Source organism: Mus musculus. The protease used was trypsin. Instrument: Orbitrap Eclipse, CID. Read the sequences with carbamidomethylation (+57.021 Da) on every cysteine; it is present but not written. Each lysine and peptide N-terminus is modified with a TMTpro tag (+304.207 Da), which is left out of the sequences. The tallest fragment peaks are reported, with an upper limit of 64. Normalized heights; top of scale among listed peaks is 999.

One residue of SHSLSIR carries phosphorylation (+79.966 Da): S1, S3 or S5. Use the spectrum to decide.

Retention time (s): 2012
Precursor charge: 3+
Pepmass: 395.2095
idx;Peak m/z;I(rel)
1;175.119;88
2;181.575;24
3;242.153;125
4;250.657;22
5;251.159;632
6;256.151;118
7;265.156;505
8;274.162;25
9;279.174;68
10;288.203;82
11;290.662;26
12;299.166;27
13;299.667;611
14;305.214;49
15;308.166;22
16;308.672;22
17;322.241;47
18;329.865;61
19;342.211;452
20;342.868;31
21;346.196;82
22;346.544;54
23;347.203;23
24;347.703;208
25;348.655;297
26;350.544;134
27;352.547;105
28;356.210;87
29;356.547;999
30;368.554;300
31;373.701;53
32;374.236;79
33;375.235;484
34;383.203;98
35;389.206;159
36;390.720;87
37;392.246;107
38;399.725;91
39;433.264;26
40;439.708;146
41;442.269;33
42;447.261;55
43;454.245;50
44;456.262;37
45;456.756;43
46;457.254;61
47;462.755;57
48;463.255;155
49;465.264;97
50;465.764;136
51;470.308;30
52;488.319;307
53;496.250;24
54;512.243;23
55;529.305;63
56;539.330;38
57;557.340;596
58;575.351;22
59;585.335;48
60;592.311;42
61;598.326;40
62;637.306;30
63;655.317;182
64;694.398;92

SHS[+79.9663]LSIR, modified at S3. On the basis of b2++ at 265.156, b1+ at 392.246 and y5+ at 655.317, the site that fits is S3, not S1. The signal assigned to b3++ at 348.655, y3+ at 375.235 and y4+ at 488.319 is compatible with S3 and not with S5.

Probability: 99%
Fragment matches:
y1+ 175.119
y2+ 288.203
y3+ 375.235
y4+ 488.319
y5+ 655.317
b1+ 392.246
b2+ 529.305
b2++ 265.156
b3++ 348.655
y4-H2O+ 470.308
y5-H3PO4+ 557.340
y5-H2O+ 637.306
y5-H3PO4++ 279.174
y6-H3PO4+ 694.398
y6-H3PO4++ 347.703
b2-H2O++ 256.151
b3-H3PO4+ 598.326
b3-H3PO4++ 299.667
b4-H3PO4++ 356.210
b5-H3PO4++ 399.725
b5-H2O++ 439.708
b6-H3PO4++ 456.262
b6-H2O++ 496.250
precursor-H2O+++ 389.206
precursor++ 592.311
cleaved tag 305.214